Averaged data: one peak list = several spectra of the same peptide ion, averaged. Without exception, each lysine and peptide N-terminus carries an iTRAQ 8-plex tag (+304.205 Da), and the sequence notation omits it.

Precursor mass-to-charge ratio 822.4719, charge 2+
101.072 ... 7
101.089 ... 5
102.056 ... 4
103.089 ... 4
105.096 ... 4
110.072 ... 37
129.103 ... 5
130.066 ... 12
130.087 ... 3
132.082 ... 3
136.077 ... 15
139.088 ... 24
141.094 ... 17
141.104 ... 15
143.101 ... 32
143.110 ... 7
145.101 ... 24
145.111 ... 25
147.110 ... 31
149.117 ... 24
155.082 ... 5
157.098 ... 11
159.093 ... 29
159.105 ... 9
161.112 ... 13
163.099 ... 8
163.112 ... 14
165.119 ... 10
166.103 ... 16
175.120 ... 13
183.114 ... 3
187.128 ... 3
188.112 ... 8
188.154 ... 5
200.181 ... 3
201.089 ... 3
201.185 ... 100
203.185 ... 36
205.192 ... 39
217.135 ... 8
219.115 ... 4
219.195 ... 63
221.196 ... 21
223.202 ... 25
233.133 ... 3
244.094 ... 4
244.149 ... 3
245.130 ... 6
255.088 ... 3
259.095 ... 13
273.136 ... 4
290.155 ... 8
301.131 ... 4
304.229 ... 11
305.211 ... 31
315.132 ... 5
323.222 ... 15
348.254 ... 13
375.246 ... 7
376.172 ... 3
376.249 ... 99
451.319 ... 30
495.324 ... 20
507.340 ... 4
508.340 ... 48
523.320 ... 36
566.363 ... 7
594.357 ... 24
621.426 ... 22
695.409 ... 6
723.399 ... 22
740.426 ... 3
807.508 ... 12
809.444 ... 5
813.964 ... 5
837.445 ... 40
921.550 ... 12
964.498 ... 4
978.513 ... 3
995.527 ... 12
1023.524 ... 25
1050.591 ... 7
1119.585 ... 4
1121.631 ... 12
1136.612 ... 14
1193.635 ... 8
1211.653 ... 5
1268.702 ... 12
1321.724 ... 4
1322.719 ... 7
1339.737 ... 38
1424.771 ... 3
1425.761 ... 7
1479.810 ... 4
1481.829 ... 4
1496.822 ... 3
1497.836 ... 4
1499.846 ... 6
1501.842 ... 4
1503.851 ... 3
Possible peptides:
#1 AFAENWLGK (0.99)
Modifications: only the fixed ones
Species: Escherichia coli
Ions assigned: 451.319 = y1, 508.340 = y2, 621.426 = y3, 807.508 = y4, 921.550 = y5, 1050.591 = y6, 1121.631 = y7, 1268.702 = y8, 376.249 = b1, 523.320 = b2, 594.357 = b3, 723.399 = b4, 837.445 = b5, 1023.524 = b6, 1136.612 = b7, 1193.635 = b8, 1119.585 = b7-17, 348.254 = a1, 495.324 = a2, 566.363 = a3, 695.409 = a4, 809.444 = a5, 995.527 = a6, 813.964 = precursor-17(2+), 315.132 = int AEN, 102.056 = E immonium, 159.093 = W immonium, 305.211 = cleaved tag

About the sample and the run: Sample organism: Escherichia coli. The peptide ions were fragmented by HCD.